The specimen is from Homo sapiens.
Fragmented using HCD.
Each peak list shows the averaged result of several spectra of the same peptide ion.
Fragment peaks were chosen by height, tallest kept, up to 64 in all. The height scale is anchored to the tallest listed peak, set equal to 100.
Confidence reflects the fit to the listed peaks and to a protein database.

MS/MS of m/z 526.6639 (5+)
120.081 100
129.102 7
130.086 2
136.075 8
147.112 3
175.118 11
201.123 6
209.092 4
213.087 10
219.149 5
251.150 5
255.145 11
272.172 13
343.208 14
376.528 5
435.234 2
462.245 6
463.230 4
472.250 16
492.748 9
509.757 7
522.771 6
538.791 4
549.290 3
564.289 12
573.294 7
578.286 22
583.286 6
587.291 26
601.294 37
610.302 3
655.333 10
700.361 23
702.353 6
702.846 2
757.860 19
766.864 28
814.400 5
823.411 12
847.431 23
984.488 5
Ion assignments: 120.081: Imm-F, 175.118: y1, 209.092: b2-18, 213.087: PD internal, 251.150: IH internal, 255.145: y2-17, 272.172: y2, 343.208: y3, 463.230: PDIH internal, 472.250: y4, 492.748: y8^2+, 509.757: b9-18^2+, 549.290: y9^2+, 578.286: b10-18^2+, 583.286: y5-18, 587.291: b10^2+, 601.294: y5, 610.302: PDIHF internal, 655.333: y11^2+, 700.361: y6, 757.860: b13-18^2+, 766.864: b13^2+, 814.400: b14-18^2+, 823.411: b14^2+, 847.431: y7, 984.488: y8
Candidate: EPDDRRPLGHFPDIHFVEEAPR
Est. probability: 99%
Modifications: none | Theoretical neutral mass: 2628.2833 Da | Matched intensity: 84% | Bond coverage: 11 of 21 | Protein match: Arachidonate 12-lipoxygenase, 12R-type (ALOX12B, O75342) | Location: 638-659 | Taxon: Homo sapiens